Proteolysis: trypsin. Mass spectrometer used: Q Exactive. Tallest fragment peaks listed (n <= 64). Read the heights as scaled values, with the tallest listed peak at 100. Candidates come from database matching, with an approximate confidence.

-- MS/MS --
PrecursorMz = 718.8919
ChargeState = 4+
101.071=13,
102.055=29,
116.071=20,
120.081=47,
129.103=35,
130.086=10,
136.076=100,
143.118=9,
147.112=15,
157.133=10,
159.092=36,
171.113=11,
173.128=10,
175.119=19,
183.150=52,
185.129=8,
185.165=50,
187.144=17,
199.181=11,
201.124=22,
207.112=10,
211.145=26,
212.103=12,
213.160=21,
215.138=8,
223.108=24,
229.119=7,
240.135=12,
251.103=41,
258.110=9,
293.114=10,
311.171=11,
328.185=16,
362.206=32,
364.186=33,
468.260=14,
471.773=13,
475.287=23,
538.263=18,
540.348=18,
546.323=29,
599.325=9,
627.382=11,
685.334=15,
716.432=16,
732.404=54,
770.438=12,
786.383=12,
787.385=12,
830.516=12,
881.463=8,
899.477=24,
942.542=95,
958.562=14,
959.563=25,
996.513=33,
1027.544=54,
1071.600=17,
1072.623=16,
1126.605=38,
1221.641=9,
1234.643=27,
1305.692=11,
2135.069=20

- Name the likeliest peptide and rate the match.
  1. KALAGLSEEQVAASVIAYEPIWAIGTGK | high

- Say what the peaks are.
  101.071  immonium Q
102.055  immonium E
129.103  y1-H2O
130.086  y1-NH3
136.076  immonium Y
143.118  GL-CO internal
147.112  y1
157.133  AL-CO internal
159.092  immonium W
171.113  GL internal
173.128  LS-CO internal
183.150  PI-CO internal
185.129  AL internal
185.165  VI-CO internal
201.124  LS internal
211.145  PI internal
213.160  VI internal
258.110  EQ internal
293.114  YE internal
362.206  y4
468.260  PIWA internal
471.773  y9²⁺
475.287  y5
546.323  y6
599.325  b12²⁺
732.404  y7
770.438  b8
881.463  b9-H2O
899.477  b9
942.542  y9
1027.544  b10
1126.605  b11
1234.643  y11
1305.692  y12

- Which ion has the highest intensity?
  For m/z 136.076, the assignment is immonium Y: the immonium ion of tyrosine.

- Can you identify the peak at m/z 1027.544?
  mz=1027.544; ion=b10; description=the first 10 residues (KALAGLSEEQ), charge 1+

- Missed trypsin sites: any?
  1, C-terminal to K1.